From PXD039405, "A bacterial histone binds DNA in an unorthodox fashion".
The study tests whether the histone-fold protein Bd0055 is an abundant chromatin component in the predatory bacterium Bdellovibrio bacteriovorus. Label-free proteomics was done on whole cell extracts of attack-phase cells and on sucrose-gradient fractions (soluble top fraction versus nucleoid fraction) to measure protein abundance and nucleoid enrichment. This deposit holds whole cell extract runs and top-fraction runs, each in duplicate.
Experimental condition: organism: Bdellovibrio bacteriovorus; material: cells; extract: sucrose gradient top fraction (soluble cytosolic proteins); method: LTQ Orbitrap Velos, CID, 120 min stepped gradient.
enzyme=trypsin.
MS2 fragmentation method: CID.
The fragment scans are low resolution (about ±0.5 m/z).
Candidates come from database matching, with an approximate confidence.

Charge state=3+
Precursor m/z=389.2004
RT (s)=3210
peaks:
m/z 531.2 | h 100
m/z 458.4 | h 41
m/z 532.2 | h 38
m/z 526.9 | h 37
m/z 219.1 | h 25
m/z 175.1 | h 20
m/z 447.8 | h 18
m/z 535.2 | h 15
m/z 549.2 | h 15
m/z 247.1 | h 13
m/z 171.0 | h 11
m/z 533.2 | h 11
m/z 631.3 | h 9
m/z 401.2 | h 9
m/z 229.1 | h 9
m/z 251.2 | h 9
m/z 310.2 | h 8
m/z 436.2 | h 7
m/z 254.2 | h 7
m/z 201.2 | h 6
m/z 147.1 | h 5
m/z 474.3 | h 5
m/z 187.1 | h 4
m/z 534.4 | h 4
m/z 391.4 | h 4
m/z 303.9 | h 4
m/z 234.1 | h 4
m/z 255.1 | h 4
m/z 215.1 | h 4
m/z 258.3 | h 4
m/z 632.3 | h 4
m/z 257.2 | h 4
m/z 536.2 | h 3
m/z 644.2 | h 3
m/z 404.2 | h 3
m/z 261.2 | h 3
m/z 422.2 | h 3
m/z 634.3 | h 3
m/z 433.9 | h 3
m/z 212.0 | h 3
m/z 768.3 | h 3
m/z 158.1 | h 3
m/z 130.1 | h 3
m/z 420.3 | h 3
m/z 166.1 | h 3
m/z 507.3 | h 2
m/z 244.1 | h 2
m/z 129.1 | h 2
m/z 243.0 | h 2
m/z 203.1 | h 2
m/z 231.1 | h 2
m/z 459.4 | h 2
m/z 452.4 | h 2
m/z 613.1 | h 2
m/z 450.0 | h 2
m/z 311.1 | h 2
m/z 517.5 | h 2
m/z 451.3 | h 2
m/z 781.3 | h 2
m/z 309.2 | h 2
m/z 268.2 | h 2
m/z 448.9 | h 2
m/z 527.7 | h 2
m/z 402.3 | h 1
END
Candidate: IHFHVMEPR
Match probability: 90%
Elemental formula: C53H80N16O12S; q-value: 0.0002; Protein's organism: Bdellovibrio bacteriovorus; Precursor neutral mass: 1164.579 Da; Residues whose order the peaks leave open: none
Labelled peaks: 175.1 (y1) | 401.2 (y3) | 631.3 (y5) | 768.3 (y6) | 458.4 (y7++) | 526.9 (y8++) | 251.2 (b2) | 535.2 (b4) | 634.3 (b5) | 447.8 (b7++) | 158.1 (y1-NH3) | 254.2 (y2-H2O) | 402.3 (y3 isotope) | 536.2 (b4 isotope) | 632.3 (y5 isotope)